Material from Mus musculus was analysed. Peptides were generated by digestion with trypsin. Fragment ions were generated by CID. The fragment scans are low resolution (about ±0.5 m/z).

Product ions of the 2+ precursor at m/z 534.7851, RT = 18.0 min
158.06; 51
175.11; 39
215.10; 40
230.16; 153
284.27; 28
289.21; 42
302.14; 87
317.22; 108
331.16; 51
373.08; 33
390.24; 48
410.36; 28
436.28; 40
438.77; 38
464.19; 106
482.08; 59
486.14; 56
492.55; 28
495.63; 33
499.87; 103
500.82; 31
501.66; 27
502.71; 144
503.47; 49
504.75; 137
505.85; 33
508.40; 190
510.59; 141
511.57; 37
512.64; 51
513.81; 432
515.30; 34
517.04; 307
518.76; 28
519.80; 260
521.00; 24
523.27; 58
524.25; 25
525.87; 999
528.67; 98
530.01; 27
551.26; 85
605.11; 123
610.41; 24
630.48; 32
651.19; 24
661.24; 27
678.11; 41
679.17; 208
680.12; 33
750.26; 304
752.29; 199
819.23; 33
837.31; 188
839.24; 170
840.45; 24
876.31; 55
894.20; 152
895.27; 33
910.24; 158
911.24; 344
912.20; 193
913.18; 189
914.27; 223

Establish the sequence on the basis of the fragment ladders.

Precursor (2+) at m/z 534.7851: neutral mass 1067.556 Da.

The y-ion series, read from the C-terminus, with a start of 19.018 (water plus a proton):
y1 175.11: +156.09 = R
y 390.24: +215.13 = a gap that could be N + T, or Q + S
y 605.11: +214.87 = a gap that could be N + T, or Q + S
y 752.29: +147.18 = F
Step from the final y ion to the whole peptide (MH+): 316.27 = S with the terminal +229.16

b series, N-terminal end first, starting from the mass of a proton (1.007):
b1 317.22: +316.21 = S with the terminal +229.16
b2 464.19: +146.97 = F
b3 551.26: +87.07 = S
b4 679.17: +127.91 = Q
b5 750.26: +71.09 = A
b6 837.31: +87.05 = S
b7 894.20: +56.89 = G
Spacing between the final b ion and MH+ minus water: 156.35 = R

For the matched peptide, [+229.1629]-SFSQASGR, the calculated mass is 1067.556 Da.

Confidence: very strong
Ions assigned:
| m/z | ion |
|---|---|
| 525.87 | prec-H2O++ |
| 750.26 | b5+ |
| 679.17 | b4+ |
| 752.29 | y7+ |
| 837.31 | b6+ |
| 894.20 | b7+ |
| 605.11 | y6+ |
| 317.22 | b1+ |
| 464.19 | b2+ |
| 302.14 | y3-NH3+ |
| 551.26 | b3+ |
| 523.27 | a3+ |
| 876.31 | b7-H2O+ |
| 158.06 | y1-NH3+ |
| 390.24 | y4+ |
| 289.21 | a1+ |
| 436.28 | a2+ |
| 175.11 | y1+ |
| 373.08 | y4-NH3+ |
| 680.12 | b4+ 13C |
| 819.23 | b6-H2O+ |
| 895.27 | b7+ 13C |
| 661.24 | b4-H2O+ |